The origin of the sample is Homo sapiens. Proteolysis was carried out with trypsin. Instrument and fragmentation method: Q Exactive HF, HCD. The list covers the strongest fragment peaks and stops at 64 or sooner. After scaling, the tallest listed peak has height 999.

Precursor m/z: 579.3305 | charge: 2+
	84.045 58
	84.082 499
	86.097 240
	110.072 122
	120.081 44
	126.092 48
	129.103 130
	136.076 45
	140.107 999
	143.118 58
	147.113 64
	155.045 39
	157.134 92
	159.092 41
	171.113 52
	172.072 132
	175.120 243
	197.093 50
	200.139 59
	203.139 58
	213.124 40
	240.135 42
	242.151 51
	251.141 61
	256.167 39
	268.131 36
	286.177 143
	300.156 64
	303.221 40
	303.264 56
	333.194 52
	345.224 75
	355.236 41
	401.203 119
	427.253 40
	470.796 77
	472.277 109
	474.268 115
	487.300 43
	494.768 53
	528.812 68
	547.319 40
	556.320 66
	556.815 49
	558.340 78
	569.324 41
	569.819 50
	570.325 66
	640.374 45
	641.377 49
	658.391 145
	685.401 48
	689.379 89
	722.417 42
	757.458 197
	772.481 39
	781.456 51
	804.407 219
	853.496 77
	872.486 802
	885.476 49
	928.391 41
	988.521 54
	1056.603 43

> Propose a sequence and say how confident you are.
1. TK(+56.03)DVK(+56.03)EAVR, probability 90%

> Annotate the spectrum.
imm(E-H2O) at 84.045, y1+ at 175.120, b2+ at 286.177, int EAV at 300.156, y3+ at 345.224, b3+ at 401.203, y4+ at 474.268, y8++ at 528.812, precursor-H2O++ at 570.325, y5-H2O+ at 640.374, y5+ at 658.391, y6+ at 757.458, y7+ at 872.486, y8+ at 1056.603

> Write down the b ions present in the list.
b2 and b3.